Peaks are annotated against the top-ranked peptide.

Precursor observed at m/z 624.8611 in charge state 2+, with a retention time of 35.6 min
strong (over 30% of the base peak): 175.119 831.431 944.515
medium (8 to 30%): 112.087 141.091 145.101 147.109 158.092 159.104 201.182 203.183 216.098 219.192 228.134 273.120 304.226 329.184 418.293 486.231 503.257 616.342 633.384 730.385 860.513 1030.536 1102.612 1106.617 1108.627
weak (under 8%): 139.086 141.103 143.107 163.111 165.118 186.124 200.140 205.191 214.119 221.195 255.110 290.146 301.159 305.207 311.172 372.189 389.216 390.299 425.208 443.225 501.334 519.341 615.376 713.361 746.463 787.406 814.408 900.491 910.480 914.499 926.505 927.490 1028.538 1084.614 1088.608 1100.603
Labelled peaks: 175.119 [y(1) +R]; 290.146 [y(2) +D]; 389.216 [y(3) +V]; 503.257 [y(4) +N]; 616.342 [y(5) +L]; 730.385 [y(6) +N]; 831.431 [y(7) +T]; 418.293 [b(1) +(+304.21)-L]; 519.341 [b(2) +T]; 633.384 [b(3) +N]; 746.463 [b(4) +L]; 860.513 [b(5) +N]; 158.092 [y(1)-NH3]; 273.120 [y(2)-NH3]; 372.189 [y(3)-NH3]; 486.231 [y(4)-NH3]; 713.361 [y(6)-NH3]; 814.408 [y(7)-NH3]; 501.334 [b(2)-H2O]; 615.376 [b(3)-H2O]; 390.299 [a(1)]; 186.124 [NV-CO internal]; 200.140 [NL-CO internal]; 214.119 [NV internal]; 216.098 [TN internal]; 228.134 [NL internal]; 311.172 [TNL-H2O internal]; 329.184 [TNL internal]; 443.225 [TNLN internal]; 112.087 [imm R-NH3]
Peptide candidates:
1. (+304.21)-LTNLNVDR 99%
Modified residues: an iTRAQ 8-plex tag on the N-terminus
Formula: C46[13C]7H93N16[15N]O17
Calculated mass: 1247.7141 Da
Error: -5.1 ppm
Matched intensity: 54%
Cleavages seen: 7 of 7
Measured neutral mass: 1247.708 Da

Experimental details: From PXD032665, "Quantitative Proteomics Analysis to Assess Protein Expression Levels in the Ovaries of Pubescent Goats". Organism of origin: Capra hircus. The sample: strain: Anhui white goat; material: ovary; itraq mix: prepubertal and pubertal ovaries. Protease used: trypsin. Acquired on Q Exactive HF.